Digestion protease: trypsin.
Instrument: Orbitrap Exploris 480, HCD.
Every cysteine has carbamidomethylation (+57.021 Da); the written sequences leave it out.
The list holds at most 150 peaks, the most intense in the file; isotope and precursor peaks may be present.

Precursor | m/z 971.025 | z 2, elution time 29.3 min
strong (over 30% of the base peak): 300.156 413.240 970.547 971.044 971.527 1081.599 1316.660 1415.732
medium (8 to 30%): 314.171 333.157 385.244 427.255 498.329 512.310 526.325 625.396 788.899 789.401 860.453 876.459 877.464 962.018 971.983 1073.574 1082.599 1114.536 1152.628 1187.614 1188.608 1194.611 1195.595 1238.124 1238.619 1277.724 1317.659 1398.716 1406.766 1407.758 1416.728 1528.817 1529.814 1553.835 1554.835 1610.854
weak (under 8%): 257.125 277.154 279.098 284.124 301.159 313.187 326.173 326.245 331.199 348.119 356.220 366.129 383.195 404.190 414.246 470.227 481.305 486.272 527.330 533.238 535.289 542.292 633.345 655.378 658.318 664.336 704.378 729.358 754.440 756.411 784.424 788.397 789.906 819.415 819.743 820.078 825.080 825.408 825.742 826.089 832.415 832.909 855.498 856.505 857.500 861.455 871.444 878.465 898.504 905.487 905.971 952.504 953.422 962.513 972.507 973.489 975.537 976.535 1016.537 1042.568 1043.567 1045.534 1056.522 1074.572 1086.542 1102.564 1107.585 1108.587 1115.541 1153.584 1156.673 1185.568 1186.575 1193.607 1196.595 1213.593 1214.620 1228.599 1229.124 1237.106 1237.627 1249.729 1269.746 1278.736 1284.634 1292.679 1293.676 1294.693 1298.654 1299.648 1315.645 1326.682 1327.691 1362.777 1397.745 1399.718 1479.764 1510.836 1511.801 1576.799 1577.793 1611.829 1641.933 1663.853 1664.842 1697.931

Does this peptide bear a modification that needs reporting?
The answer is no.

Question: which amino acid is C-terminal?
Leucine or isoleucine, L/I.

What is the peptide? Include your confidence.
VAEILVENGRPVEFGQAL
Estimated probability: 0.99

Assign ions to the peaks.
- y3 +QAL, 331.199
- y5 +FG, 535.289
- y6 +E, 664.336
- y8 +PV, 860.453
- y10 +GR, 1073.574
- y11 +N, 1187.614
- y12 +E, 1316.660
- y13 +V, 1415.732
- y14 +L, 1528.817
- b3 +VAE, 300.156
- b4 +I, 413.240
- b5 +L, 526.325
- b6 +V, 625.396
- b7 +E, 754.440
- b10 +NGR, 1081.599
- b12 +PV, 1277.724
- b13 +E, 1406.766
- b14 +F, 1553.835
- b15 +G, 1610.854
- b17^2 +QA, 905.487
- y3-H2O, 313.187
- y3-NH3, 314.171
- y12-H2O, 1298.654
- y12-NH3, 1299.648
- y13-NH3, 1398.716
- y14-NH3, 1511.801
- y16-NH3^2, 877.464
- a4, 385.244
- a5, 498.329
- a12, 1249.729
- p-H2O^2, 962.018
- internal GQA, 257.125
- internal PVE, 326.173
- internal ILV, 326.245
- internal FGQ, 333.157
- internal EIL, 356.220
- internal AEIL, 427.255
- internal PVEFGQ, 658.318
- b3 13C, 301.159
- b4 13C, 414.246
- b5 13C, 527.330
- y8 13C, 861.455
- p-H2O^2 13C, 962.513
- y10 13C, 1074.572
- b10 13C, 1082.599
- y11 13C, 1188.608
- b12 13C, 1278.736
- y12 13C, 1317.659
- y13-NH3 13C, 1399.718
- b13 13C, 1407.758
- y13 13C, 1416.728
- y14 13C, 1529.814
- b14 13C, 1554.835

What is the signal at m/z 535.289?
For m/z 535.289, the assignment is y5: the last 5 residues (FGQAL), charge 1+.

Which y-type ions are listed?
y3, y5, y6, y8, y10, y11, y12, y13 and y14.